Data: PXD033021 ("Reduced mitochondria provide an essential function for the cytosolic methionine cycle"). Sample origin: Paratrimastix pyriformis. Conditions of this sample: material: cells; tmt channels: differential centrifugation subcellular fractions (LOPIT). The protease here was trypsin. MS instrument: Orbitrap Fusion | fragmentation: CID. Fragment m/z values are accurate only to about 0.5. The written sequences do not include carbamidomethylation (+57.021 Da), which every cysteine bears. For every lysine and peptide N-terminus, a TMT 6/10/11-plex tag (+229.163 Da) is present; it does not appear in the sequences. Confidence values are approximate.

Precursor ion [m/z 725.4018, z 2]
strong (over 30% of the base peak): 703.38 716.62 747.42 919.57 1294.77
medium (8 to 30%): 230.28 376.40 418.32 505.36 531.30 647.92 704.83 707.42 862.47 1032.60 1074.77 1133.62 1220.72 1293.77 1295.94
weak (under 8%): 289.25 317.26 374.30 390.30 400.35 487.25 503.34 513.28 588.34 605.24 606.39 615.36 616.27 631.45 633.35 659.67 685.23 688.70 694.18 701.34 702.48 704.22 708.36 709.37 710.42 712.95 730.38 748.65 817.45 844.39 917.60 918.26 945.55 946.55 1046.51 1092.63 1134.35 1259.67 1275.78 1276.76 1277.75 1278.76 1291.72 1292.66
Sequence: STLGDNQEK [very strong, 99%]
Formula: C55[13C]8H106N14[15N]2O22
Precursor error: +1.0 ppm
From protein: 26S proteasome non-ATPase regulatory subunit 12 (PAPYR_10374, A0ABQ8U633)
Position in protein: 181-189
Species: Paratrimastix pyriformis
Neutral mass: 1448.789 Da
Residues whose order the peaks leave open: none
Identified fragments:
a1	289.25
b1	317.26
y4++	374.30
y1	376.40
a2	390.30
b2-H2O	400.35
b2	418.32
y2-H2O	487.25
a3	503.34
y2	505.36
b3-H2O	513.28
b3	531.30
b4	588.34
y3-H2O	615.36
y3	633.35
b5	703.38
b5 M+1	704.22
precursor-H2O++	716.62
y4-NH3	730.38
y4	747.42
b6	817.45
y5-H2O	844.39
y5	862.47
a7	917.60
y6	919.57
b7	945.55
b7 M+1	946.55
y7	1032.60
y8	1133.62